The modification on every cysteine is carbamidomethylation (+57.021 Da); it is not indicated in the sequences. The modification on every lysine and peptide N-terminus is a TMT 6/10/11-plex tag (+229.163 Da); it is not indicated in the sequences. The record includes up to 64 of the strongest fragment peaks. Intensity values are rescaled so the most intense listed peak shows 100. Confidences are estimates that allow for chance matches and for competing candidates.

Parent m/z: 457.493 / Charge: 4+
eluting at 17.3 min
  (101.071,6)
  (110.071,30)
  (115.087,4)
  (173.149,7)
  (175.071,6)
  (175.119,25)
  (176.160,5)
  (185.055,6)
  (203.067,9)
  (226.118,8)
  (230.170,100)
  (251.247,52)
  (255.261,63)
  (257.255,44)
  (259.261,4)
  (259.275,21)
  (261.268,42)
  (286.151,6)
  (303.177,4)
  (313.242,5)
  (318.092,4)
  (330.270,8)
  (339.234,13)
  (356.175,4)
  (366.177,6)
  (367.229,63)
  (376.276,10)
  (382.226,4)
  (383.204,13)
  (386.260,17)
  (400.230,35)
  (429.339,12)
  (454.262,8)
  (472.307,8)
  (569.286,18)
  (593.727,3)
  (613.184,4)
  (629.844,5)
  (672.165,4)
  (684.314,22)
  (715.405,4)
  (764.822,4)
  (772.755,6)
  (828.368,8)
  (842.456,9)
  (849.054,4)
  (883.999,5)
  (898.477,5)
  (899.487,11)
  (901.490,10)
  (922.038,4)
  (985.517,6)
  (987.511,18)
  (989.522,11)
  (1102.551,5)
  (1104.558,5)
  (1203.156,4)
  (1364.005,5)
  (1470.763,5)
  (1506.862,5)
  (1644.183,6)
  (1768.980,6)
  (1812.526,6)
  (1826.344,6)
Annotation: 230.17: whole tag, 367.23: b1, 400.23: y3, 110.07: immonium H, 175.12: y1, 684.31: b4, 569.29: b3, 383.20: y3-NH3, 339.23: a1, 828.37: b6, 454.26: b2, 101.07: immonium Q, 286.15: y2-NH3, 629.84: y9++, 318.09: internal SDD, 303.18: y2
Top candidate: HSDDSGQNKPQR
Assignment confidence: very high
Other contenders: none close
Formula: C69[13C]8H125N23[15N]2O26; Theoretical neutral mass: 1825.9437 Da; Bond coverage: 8 of 11; Measured neutral mass: 1825.943 Da; Residues the ladder does not order: S5-G6, Q7-K9

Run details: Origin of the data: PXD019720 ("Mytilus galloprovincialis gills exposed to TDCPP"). Origin (species): Mytilus galloprovincialis. Recorded for this sample: run type: fraction series; material: gills; mixed conditions: control, solvent control (acetone) and TDCPP 10 µg/L at 7 and 28 days; extract: high pH reversed-phase peptide fraction; fraction: fraction 5. Protease: trypsin. Instrument = LTQ Orbitrap Elite.